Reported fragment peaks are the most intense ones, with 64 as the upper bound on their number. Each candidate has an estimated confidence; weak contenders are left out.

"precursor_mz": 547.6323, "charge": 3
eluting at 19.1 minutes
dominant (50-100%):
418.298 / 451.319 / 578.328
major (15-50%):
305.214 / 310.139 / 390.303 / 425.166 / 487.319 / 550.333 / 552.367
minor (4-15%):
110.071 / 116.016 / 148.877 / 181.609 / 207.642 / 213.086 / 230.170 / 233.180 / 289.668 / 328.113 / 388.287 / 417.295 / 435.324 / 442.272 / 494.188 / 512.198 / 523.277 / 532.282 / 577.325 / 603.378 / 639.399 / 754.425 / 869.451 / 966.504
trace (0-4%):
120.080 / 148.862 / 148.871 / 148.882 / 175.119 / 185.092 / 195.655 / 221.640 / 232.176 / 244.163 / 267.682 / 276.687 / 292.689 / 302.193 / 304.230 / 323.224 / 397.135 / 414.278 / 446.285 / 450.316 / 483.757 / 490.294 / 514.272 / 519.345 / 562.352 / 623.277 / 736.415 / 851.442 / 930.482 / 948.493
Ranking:
#1 [TMTpro]-LC[Carbamidomethyl]PPDDSTK[TMTpro] (secure, 99%)
Modifications: a TMTpro tag on the N-terminus, carbamidomethylation on C2 and a TMTpro tag on K9
Formula: C58[13C]14H119N13[15N]4O23S
Monoisotopic mass: 1639.8737 Da
Precursor error: +0.9 ppm
Organism: Homo sapiens
Observed mass: 1639.875 Da
Peak assignments: int. PD-28 (185.092) | int. PD (213.086) | y2-18^2 (267.682) | y2^2 (276.687) | tag ion (305.214) | int. PPD (310.139) | int. PDD (328.113) | a1 (390.303) | b1 (418.298) | int. PPDD (425.166) | y1 (451.319) | y6^2 (483.757) | int. PPDDS (512.198) | y7-18^2 (523.277) | y7^2 (532.282) | a2 (550.333) | y2 (552.367) | b2 (578.328) | y3 (639.399) | y4-18 (736.415) | y4 (754.425) | y5-18 (851.442) | y5 (869.451) | y6-18 (948.493) | y6 (966.504)

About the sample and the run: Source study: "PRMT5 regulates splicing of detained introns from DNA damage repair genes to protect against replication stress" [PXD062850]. The sample was taken from Homo sapiens. The study asks why Merkel cell carcinoma cells are sensitive to PRMT5 inhibition. Cells were treated with a PRMT5 inhibitor for 4, 8 or 12 days and profiled by multiplexed TMT proteomics, alongside CRISPR screening and transcriptome analysis of detained intron splicing. The sample: material: Merkel cell carcinoma cells. The proteins were cleaved with trypsin. MS/MS on Orbitrap Eclipse, fragmentation by HCD.